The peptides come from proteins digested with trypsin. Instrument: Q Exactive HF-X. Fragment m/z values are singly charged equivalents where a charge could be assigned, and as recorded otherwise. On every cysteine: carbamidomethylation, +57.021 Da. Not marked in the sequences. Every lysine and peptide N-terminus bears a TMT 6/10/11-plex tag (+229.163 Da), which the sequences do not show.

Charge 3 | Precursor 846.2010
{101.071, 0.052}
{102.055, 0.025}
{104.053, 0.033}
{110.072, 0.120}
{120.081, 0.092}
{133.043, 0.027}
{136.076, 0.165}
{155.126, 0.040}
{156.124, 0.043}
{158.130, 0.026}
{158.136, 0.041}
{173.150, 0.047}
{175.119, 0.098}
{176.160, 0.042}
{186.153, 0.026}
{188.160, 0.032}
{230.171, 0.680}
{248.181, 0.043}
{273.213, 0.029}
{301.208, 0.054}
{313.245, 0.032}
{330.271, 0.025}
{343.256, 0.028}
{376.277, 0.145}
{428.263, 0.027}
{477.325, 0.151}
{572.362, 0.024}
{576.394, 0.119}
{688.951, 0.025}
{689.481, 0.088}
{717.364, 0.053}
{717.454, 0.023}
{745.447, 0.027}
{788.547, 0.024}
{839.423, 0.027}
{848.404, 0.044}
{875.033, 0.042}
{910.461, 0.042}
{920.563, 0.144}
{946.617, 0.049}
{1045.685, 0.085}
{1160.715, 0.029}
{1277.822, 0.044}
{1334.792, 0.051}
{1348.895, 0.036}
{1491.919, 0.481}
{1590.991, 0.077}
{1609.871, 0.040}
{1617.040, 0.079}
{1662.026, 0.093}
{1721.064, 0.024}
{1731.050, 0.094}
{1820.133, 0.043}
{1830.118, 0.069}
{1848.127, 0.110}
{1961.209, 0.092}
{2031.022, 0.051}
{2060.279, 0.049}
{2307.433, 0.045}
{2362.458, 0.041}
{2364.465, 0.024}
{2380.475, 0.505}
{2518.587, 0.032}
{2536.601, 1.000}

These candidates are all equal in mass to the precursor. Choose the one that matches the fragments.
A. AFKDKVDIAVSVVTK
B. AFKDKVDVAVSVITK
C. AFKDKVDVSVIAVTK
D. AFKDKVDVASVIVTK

D fits best. The b and y ions that match come to 13 for A, 16 for B, 15 for C and 20 for D.

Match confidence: near certain, 99%
Annotation: Imm-F (120.08), tag ion (230.17), a1 (273.21), b1 (301.21), y1 (376.28), y2 (477.33), internal DKV (572.36), y3 (576.39), b6^2 (688.95), y4 (689.48), y5 (788.55), b10^2 (875.03), b4 (920.56), y7 (946.62), y8 (1045.69), y9 (1160.72), b5 (1277.82), b7 (1491.92), b8 (1590.99), y11 (1617.04), b9 (1662.03), b10-18 (1731.05), a11 (1820.13), b11-18 (1830.12), b11 (1848.13), b12 (1961.21), b13 (2060.28), p (2536.60)